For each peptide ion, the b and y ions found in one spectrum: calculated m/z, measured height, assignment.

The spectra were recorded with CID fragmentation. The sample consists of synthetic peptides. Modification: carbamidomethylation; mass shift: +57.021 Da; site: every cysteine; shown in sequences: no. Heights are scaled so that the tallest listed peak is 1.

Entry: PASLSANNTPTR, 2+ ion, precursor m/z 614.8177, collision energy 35
- 256.129 = 0.160 "b3"
- 276.167 = 0.030 "y2"
- 369.213 = 0.130 "b4"
- 373.219 = 0.350 "y3"
- 387.199 = 0.040 "y7^2+"
- 430.715 = 0.060 "y8^2+"
- 456.245 = 0.110 "b5"
- 474.267 = 0.310 "y4"
- 487.257 = 0.060 "y9^2+"
- 527.282 = 0.190 "b6"
- 530.773 = 0.070 "y10^2+"
- 566.291 = 0.070 "y11^2+"
- 588.310 = 0.320 "y5"
- 641.325 = 0.140 "b7"
- 702.353 = 0.410 "y6"
- 755.368 = 0.120 "b8"
- 773.390 = 0.450 "y7"
- 856.416 = 0.240 "b9"
- 860.422 = 1.000 "y8"
- 953.469 = 0.010 "b10"
- 973.506 = 0.190 "y9"
- 1054.516 = 0.040 "b11"
- 1060.538 = 0.500 "y10"
- 1131.575 = 0.080 "y11"

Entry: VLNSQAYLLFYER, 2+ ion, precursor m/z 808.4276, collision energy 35
- 304.162 = 0.060 "y2"
- 327.203 = 0.040 "b3"
- 414.235 = 0.040 "b4"
- 467.225 = 0.480 "y3"
- 542.293 = 0.110 "b5"
- 613.330 = 0.110 "b6"
- 614.293 = 1.000 "y4"
- 645.330 = 0.010 "y10^2+"
- 702.351 = 0.120 "y11^2+"
- 727.377 = 0.560 "y5"
- 758.893 = 0.040 "y12^2+"
- 776.394 = 0.090 "b7"
- 840.461 = 0.410 "y6"
- 889.478 = 0.170 "b8"
- 1002.562 = 0.330 "b9"
- 1003.525 = 0.770 "y7"
- 1074.562 = 0.630 "y8"
- 1149.630 = 0.210 "b10"
- 1202.620 = 0.140 "y9"
- 1289.652 = 0.140 "y10"
- 1312.694 = 0.050 "b11"
- 1403.695 = 0.130 "y11"
- 1441.736 = 0.030 "b12"

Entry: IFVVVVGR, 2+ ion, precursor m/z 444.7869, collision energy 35
- 175.119 = 0.140 "y1"
- 215.642 = 0.010 "y4^2+"
- 232.140 = 0.100 "y2"
- 261.160 = 0.600 "b2"
- 314.711 = 0.050 "y6^2+"
- 331.209 = 0.200 "y3"
- 360.228 = 0.350 "b3"
- 388.245 = 0.110 "y7^2+"
- 430.277 = 0.480 "y4"
- 459.297 = 0.190 "b4"
- 529.346 = 0.540 "y5"
- 558.365 = 0.150 "b5"
- 628.414 = 1.000 "y6"
- 657.433 = 0.070 "b6"
- 714.455 = 0.030 "b7"
- 775.482 = 0.050 "y7"

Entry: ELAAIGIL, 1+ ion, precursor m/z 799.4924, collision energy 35
- 314.171 = 0.020 "b3"
- 385.208 = 0.050 "b4"
- 415.292 = 0.060 "y4"
- 486.329 = 0.040 "y5"
- 498.292 = 0.180 "b5"
- 555.314 = 0.430 "b6"
- 557.366 = 0.030 "y6"
- 668.398 = 1.000 "b7"